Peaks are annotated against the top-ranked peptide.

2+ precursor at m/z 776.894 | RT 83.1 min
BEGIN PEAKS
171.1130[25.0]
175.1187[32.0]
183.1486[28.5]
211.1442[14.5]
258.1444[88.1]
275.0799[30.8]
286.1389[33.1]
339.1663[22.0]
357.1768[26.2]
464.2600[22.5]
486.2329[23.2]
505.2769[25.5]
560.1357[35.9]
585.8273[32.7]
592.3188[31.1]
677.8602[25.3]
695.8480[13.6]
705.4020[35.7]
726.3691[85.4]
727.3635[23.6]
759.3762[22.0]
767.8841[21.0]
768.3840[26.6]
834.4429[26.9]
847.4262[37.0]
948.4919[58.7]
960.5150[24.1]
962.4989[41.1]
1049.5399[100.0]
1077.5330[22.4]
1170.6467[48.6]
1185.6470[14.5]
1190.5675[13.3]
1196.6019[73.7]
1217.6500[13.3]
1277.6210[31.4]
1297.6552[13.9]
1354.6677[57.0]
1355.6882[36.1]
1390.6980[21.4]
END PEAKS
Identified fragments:
175.1187	y1+
464.2600	y4+
592.3188	y5+
705.4020	y6+
834.4429	y7+
948.4919	y8+
1049.5399	y9+
1196.6019	y10+
1297.6552	y11+
1354.6677	y12+
726.3691	y13++
357.1768	b4+
339.1663	b4-H2O+
486.2329	b5-H2O+
171.1130	a2+
767.8841	prec-H2O++
768.3840	prec-NH3++
Best hit: TPGTFTNQ[+0.9840]IQAAFR
Assignment confidence: probable
Other candidates: -
Modified residues: deamidation on Q8
Formula: C69H105N19O22
Calculated monoisotopic mass: 1551.7682 Da
Matched intensity: 50%
Protein match: Small ribosomal subunit protein uS2 (RPSA, P08865)
Taxon: Homo sapiens
Neutral mass: 1551.773 Da
Stretches of unproven order: A11-F13

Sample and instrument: The sample material stems from Homo sapiens. The sample: strain: NB4; material: cells; medium: RPMI-1640; method: label-free nanoLC-MS/MS, Q Exactive, Top10 HCD. Fragmentation used: HCD.